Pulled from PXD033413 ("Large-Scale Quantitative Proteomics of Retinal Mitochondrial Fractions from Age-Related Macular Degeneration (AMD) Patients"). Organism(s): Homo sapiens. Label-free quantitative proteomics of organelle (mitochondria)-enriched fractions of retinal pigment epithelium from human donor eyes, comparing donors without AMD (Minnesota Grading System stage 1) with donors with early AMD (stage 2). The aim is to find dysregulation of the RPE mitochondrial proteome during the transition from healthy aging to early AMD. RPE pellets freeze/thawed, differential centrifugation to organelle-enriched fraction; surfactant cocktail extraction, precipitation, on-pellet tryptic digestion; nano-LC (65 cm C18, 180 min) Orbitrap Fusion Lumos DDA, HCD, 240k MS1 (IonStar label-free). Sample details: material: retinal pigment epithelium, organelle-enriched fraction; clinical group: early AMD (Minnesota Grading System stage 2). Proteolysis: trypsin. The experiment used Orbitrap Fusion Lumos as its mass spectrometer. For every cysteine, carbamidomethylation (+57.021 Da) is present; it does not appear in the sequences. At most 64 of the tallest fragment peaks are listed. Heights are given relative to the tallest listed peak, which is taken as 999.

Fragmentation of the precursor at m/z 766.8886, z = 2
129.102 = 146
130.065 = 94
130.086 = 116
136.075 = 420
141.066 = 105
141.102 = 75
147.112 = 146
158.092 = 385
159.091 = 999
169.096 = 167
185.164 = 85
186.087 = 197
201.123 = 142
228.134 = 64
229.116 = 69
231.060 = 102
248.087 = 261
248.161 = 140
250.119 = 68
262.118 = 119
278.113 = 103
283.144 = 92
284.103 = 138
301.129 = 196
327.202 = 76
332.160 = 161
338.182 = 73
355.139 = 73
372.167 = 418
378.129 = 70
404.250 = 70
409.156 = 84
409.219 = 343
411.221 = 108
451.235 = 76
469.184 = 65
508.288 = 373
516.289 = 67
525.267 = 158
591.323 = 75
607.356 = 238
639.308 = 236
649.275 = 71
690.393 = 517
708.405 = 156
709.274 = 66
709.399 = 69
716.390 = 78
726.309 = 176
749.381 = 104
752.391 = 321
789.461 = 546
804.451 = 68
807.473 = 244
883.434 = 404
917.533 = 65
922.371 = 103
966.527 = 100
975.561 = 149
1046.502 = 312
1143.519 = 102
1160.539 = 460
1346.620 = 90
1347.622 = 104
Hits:
1. VTHAVVTVPAYFND (prob. 99%)
Molecular formula: C71H105N17O21
Monoisotopic mass: 1531.7671 Da
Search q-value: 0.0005
Source protein: Endoplasmic reticulum chaperone BiP (HSPA5, P11021)
Protein's organism: Homo sapiens
Precursor neutral mass: 1531.763 Da
Termini: one end was not made by the enzyme
Order not fixed by the main ion series: V1-T2, P9-A10, Y11-F12, N13-D14
Ion assignments: 248.087 -> y2 +ND, 726.309 -> y6, 201.123 -> b2 +VT, 338.182 -> b3 +H, 409.219 -> b4 +A, 508.288 -> b5 +V, 607.356 -> b6 +V, 708.405 -> b7 +T, 807.473 -> b8 +V, 975.561 -> b10 +PA, 231.060 -> y2-NH3, 378.129 -> y3-NH3, 690.393 -> b7-H2O, 789.461 -> b8-H2O, 332.160 -> int. PAY, 136.075 -> immonium Y